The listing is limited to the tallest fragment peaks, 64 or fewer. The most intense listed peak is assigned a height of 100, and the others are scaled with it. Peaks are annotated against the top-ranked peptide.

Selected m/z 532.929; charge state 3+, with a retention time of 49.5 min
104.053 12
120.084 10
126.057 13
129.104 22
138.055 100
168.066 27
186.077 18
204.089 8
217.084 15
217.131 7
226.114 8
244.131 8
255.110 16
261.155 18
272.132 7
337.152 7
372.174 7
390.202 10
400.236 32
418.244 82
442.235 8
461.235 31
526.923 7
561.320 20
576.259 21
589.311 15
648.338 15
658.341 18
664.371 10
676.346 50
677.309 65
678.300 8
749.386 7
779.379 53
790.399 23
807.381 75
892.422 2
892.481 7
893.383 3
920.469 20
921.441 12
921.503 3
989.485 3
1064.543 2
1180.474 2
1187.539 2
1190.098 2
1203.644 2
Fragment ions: imm(M) = 104.053; internal TD = 217.084; y2-NH3 = 244.131; b2-NH3 = 255.110; y2 = 261.155; b2 = 272.132; y3 = 390.202; b4 = 442.235; y4 = 461.235; precursor-H2O+++ = 526.923; y5 = 576.259; b5 = 589.311; b6-H2O = 658.341; b6 = 676.346; y6 = 677.309; y7 = 790.399; b7 = 807.381; b8 = 920.469; y8 = 921.441
ID: DRIGFSMITDAENK
Match probability: 99%
Modified residues: none | Calculated monoisotopic mass: 1595.7614 Da | Backbone bonds with an ion: 10 of 13

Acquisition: Experimental condition: organism: Physcomitrella patens. The sample was digested using trypsin. Run on TripleTOF 5600.